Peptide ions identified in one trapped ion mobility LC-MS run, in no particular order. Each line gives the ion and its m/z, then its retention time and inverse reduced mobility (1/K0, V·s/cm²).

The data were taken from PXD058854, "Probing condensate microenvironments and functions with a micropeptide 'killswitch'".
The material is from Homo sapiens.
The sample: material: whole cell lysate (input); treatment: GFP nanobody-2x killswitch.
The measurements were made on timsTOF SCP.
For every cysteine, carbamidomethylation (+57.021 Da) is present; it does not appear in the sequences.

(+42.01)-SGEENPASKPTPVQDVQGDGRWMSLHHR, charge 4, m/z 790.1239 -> 1/K0 0.998, RT 29.7 min
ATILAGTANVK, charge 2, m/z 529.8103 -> 1/K0 0.868, RT 24.6 min
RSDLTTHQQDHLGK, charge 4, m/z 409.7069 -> 1/K0 0.729, RT 11.5 min
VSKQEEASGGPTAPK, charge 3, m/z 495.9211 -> 1/K0 0.825, RT 11.3 min
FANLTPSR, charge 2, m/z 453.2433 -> 1/K0 0.781, RT 21.8 min
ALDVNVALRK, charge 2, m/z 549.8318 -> 1/K0 0.898, RT 27.3 min
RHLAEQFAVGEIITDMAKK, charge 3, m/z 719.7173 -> 1/K0 0.980, RT 42.4 min
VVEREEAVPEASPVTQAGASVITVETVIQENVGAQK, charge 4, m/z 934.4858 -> 1/K0 1.157, RT 56.2 min
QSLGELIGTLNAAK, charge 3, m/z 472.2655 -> 1/K0 0.779, RT 46.2 min
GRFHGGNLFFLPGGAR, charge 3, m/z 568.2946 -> 1/K0 0.821, RT 38.8 min
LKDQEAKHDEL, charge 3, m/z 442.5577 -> 1/K0 0.753, RT 11.7 min
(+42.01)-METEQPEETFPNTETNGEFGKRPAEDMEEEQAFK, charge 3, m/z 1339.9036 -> 1/K0 1.181, RT 39.9 min
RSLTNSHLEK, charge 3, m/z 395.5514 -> 1/K0 0.718, RT 11.3 min
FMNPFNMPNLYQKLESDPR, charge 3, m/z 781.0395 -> 1/K0 1.018, RT 52.0 min
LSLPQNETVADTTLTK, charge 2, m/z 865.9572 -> 1/K0 1.097, RT 35.1 min
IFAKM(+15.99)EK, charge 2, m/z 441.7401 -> 1/K0 0.779, RT 17.0 min
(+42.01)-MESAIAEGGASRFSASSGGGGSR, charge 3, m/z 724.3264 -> 1/K0 1.016, RT 34.3 min
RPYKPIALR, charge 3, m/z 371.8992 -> 1/K0 0.722, RT 16.5 min
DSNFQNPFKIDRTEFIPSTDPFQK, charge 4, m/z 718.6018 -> 1/K0 0.950, RT 48.5 min
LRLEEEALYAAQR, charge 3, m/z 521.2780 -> 1/K0 0.814, RT 32.7 min
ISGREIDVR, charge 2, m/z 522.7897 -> 1/K0 0.873, RT 16.6 min
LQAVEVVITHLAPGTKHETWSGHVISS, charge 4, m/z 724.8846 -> 1/K0 0.938, RT 44.0 min
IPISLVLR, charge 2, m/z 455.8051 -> 1/K0 0.796, RT 43.3 min
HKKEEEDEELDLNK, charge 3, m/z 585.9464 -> 1/K0 0.846, RT 14.5 min
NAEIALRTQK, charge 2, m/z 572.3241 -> 1/K0 0.913, RT 16.3 min
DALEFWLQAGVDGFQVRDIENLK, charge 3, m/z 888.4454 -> 1/K0 1.096, RT 62.1 min
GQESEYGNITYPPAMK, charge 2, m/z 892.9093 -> 1/K0 1.084, RT 32.5 min
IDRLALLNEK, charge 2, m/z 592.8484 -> 1/K0 0.943, RT 29.7 min
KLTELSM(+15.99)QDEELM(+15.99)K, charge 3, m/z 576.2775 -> 1/K0 0.811, RT 33.8 min
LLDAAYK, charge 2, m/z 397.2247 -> 1/K0 0.751, RT 18.0 min
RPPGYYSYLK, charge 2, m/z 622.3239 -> 1/K0 0.950, RT 24.7 min
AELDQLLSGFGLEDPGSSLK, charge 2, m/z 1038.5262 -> 1/K0 1.215, RT 59.4 min
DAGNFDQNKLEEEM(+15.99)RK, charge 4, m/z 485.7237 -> 1/K0 0.772, RT 26.5 min
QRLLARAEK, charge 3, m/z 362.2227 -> 1/K0 0.686, RT 11.5 min
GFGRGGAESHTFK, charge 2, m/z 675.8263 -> 1/K0 0.967, RT 13.4 min
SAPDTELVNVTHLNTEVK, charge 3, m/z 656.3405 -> 1/K0 0.909, RT 37.2 min
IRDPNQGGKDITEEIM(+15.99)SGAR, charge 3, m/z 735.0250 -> 1/K0 0.904, RT 31.5 min
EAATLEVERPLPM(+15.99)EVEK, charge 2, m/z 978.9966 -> 1/K0 1.191, RT 30.6 min
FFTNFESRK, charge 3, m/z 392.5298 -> 1/K0 0.706, RT 26.2 min
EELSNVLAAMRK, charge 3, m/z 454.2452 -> 1/K0 0.766, RT 37.9 min
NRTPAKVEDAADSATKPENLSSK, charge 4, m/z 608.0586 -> 1/K0 0.913, RT 17.3 min
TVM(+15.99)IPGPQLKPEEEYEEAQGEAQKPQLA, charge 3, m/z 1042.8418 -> 1/K0 1.074, RT 39.2 min
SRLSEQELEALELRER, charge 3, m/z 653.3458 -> 1/K0 0.920, RT 31.6 min
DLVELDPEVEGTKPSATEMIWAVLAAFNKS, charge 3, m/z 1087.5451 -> 1/K0 1.128, RT 64.0 min
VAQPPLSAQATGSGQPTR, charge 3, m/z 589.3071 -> 1/K0 0.905, RT 21.5 min
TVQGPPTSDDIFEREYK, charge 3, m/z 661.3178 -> 1/K0 0.915, RT 31.8 min
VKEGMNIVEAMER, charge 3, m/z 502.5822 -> 1/K0 0.777, RT 33.5 min
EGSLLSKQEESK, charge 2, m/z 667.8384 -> 1/K0 0.988, RT 14.4 min
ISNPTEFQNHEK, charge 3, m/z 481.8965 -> 1/K0 0.774, RT 17.0 min
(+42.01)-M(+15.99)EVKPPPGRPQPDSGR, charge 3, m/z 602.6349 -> 1/K0 0.871, RT 21.5 min
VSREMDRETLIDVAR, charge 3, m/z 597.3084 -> 1/K0 0.859, RT 27.2 min
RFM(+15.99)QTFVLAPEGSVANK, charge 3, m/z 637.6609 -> 1/K0 0.919, RT 34.5 min
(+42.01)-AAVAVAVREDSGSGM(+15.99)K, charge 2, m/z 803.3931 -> 1/K0 1.100, RT 29.9 min
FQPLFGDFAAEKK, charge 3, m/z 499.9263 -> 1/K0 0.821, RT 40.7 min
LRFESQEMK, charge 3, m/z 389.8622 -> 1/K0 0.688, RT 19.5 min
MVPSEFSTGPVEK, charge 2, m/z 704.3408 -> 1/K0 0.974, RT 29.4 min
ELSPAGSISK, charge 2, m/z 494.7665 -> 1/K0 0.821, RT 18.7 min
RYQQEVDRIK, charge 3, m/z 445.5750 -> 1/K0 0.745, RT 13.1 min
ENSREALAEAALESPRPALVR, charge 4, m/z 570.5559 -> 1/K0 0.888, RT 35.5 min
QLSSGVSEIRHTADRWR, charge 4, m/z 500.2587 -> 1/K0 0.761, RT 26.6 min
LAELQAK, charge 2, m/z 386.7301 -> 1/K0 0.735, RT 16.2 min
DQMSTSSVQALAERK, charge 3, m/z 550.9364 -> 1/K0 0.846, RT 26.5 min
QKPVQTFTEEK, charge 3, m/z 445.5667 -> 1/K0 0.754, RT 15.3 min
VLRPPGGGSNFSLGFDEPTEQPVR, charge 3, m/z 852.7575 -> 1/K0 0.913, RT 40.8 min
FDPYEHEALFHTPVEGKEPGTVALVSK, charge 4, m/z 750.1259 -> 1/K0 0.964, RT 39.1 min
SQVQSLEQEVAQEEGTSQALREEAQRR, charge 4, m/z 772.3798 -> 1/K0 0.965, RT 38.0 min
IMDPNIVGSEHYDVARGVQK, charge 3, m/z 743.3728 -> 1/K0 0.959, RT 30.8 min
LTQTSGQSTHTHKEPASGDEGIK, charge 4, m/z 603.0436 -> 1/K0 0.938, RT 11.3 min
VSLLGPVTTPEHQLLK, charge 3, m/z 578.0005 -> 1/K0 0.864, RT 41.3 min
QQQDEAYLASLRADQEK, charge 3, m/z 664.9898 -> 1/K0 0.960, RT 27.8 min